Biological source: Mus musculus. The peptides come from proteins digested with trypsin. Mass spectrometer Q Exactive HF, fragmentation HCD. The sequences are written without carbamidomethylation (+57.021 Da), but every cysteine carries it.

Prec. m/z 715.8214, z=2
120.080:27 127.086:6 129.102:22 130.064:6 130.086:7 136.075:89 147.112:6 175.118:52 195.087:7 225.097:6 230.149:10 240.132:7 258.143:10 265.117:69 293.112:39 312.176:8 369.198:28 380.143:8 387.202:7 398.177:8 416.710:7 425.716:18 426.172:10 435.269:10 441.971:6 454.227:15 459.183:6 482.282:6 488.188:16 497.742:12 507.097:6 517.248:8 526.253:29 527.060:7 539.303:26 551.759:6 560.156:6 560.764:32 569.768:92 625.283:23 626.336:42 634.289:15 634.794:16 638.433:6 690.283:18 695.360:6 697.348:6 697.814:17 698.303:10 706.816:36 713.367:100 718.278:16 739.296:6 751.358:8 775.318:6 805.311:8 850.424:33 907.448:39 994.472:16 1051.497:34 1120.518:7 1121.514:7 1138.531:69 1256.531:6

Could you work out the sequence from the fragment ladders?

The neutral mass calculated from the precursor m/z 715.8214 and charge 2+ is 1429.628 Da.

With water plus a proton (19.018) as the starting point, the y ladder from the C-terminus reads:
y1 175.118: +156.100 = R
y2 312.176: +137.058 = H
y3 369.198: +57.022 = G
y4 482.282: +113.084 = L/I
y5 539.303: +57.021 = G
y6 626.336: +87.033 = S
y7 713.367: +87.031 = S
y8 850.424: +137.057 = H
y9 907.448: +57.024 = G
y10 994.472: +87.024 = S
y11 1051.497: +57.025 = G
y12 1138.531: +87.034 = S
Taking the last y ion from MH+ leaves 292.10 = tentatively E + Y, order unknown

b ladder, starting at 1.007 for a proton, read from the N-terminus:
b2 293.112: +292.105 = tentatively E + Y, order unknown
b3 380.143: +87.031 = S
b? 718.278: +338.135 = unidentified residues
b? 805.311: +87.033 = S
b? 1256.531: +451.220 = unidentified residues
Final b -> MH+ less water: 156.09 = R

Reading, N- to C-terminus: <292.105>SGSGHSSGLGHR (unresolved stretches are given as masses). Mass does not tell L from I, so L stands for either.

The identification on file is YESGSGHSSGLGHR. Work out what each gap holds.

- YE: calculated 292.106, observed 292.105
Total: 1429.633 Da calculated, 1429.628 Da from the precursor.

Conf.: very high
Fragment ions:
m/z 713.367: y7
m/z 569.768: y12²⁺
m/z 136.075: immonium Y
m/z 265.117: a2
m/z 1138.531: y12
m/z 175.118: y1
m/z 626.336: y6
m/z 293.112: b2
m/z 907.448: y9
m/z 706.816: p-H2O²⁺
m/z 1051.497: y11
m/z 850.424: y8
m/z 560.764: y12-H2O²⁺
m/z 526.253: y11²⁺
m/z 369.198: y3
m/z 539.303: y5
m/z 625.283: y13-H2O²⁺
m/z 690.283: a7
m/z 425.716: y8²⁺
m/z 994.472: y10
m/z 634.794: y13²⁺+i
m/z 718.278: b7
m/z 634.289: y13²⁺
m/z 454.227: y9²⁺
m/z 497.742: y10²⁺
m/z 258.143: SGL internal
m/z 805.311: b8
m/z 380.143: b3
m/z 517.248: y11-H2O²⁺
m/z 312.176: y2
m/z 1121.514: y12-NH3
m/z 240.132: SGL-H2O internal
m/z 416.710: y8-H2O²⁺
m/z 195.087: GH internal
m/z 1120.518: y12-H2O
m/z 695.360: y7-H2O
m/z 1256.531: b13
m/z 482.282: y4
m/z 225.097: HS internal